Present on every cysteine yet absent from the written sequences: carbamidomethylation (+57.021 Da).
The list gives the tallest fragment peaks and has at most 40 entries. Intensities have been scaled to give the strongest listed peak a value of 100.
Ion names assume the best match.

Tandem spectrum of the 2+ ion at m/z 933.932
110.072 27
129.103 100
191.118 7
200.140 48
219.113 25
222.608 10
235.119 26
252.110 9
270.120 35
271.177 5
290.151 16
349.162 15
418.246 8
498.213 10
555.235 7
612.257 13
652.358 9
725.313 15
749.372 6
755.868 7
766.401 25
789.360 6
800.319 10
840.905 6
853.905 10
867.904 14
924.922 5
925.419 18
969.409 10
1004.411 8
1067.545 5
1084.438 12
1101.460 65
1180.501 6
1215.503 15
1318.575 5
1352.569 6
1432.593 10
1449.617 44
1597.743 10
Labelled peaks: 270.120 = y2 +HN; 498.213 = y4 +PM; 555.235 = y5 +G; 612.257 = y6 +G; 800.319 = y8 +GM; 1004.411 = y10 +GF; 1101.460 = y11 +P; 1215.503 = y12 +N; 1352.569 = y13 +H; 1449.617 = y14 +P; 725.313 = y14++; 789.360 = y15++ +K; 219.113 = b2 +FA; 290.151 = b3 +A; 418.246 = b4 +K; 652.358 = b6 +PH; 766.401 = b7 +N; 1067.545 = b10 +PGF; 1597.743 = b16; 867.904 = b17++ +H; 252.110 = y2-H2O; 1084.438 = y11-NH3; 1432.593 = y14-NH3; 749.372 = b7-NH3; 191.118 = a2; 924.922 = parent-H2O++; 925.419 = parent-NH3++; 200.140 = internal-AK; 235.119 = internal-PH; 271.177 = internal-AAK; 349.162 = internal-PHN; 110.072 = Imm-H
Proposed peptide: FAAKPHNPGFGMGGPMHN (confidence 0.99)
Intensity explained: 78%; Backbone bonds with an ion: 13 of 17; Source protein: Interleukin enhancer-binding factor 3 (ILF3, Q12906); Protein positions: 614-631; Protein's organism: Homo sapiens; Neutral mass: 1865.849 Da; Stretches of unproven order: F1-A2, G9-F10, G11-M12, P15-M16

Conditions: Species of origin: Homo sapiens. Conditions of this sample: material: bladder tissue; method: LC-MS/MS, Q Exactive HF. Fragmentation mode: HCD.